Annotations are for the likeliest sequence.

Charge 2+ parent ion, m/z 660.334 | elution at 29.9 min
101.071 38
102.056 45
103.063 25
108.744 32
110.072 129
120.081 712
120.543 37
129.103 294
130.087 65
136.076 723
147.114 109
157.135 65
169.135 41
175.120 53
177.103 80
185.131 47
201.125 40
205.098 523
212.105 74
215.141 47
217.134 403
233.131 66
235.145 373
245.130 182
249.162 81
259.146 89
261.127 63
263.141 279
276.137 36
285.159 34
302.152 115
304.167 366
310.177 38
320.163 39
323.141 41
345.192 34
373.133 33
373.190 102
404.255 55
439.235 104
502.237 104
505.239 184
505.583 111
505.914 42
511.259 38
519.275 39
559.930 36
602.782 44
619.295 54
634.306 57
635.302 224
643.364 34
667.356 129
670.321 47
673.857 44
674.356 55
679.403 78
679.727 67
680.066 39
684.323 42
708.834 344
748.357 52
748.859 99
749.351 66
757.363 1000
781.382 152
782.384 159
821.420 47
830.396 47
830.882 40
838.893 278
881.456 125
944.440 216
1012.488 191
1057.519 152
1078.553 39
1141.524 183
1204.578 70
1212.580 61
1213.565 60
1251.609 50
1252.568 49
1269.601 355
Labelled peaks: 147.114 y1 +K, 404.255 y4 +GSI, 519.275 y5 +D, 634.306 y6 +D, 781.382 y7 +F, 944.440 y8 +Y, 1057.519 y9 +I, 263.141 b2 +VY, 129.103 y1-H2O, 130.087 y1-NH3, 245.130 b2-H2O, 235.145 a2, 120.081 imm. F, 136.076 imm. Y
Candidate peptides:
#1 VYIYFDDGSIK 99%
Modified residues: none
Calculated monoisotopic mass: 1318.6445 Da
From protein: DUF2442 domain-containing protein (DEACI_3338, A0A8S0W9J9)
Residues: 18-28
Taxon: Acididesulfobacillus acetoxydans
Measured neutral mass: 1318.653 Da
Probably mixed in: FGVYPFGAEMVDRSNYK [z=3] - 205.098 b2, 304.167 b3, 310.177 y2, 667.356 y5, 782.384 y6, 881.456 y7, 1012.488 y8, 1212.580 y10, 1269.601 y11

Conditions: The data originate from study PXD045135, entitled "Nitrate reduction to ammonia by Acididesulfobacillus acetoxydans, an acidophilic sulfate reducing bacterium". Sampled organism(s): Acididesulfobacillus acetoxydans. Proteolysis was carried out with trypsin. Spectra were acquired by HCD fragmentation; the instrument was Orbitrap Exploris 480.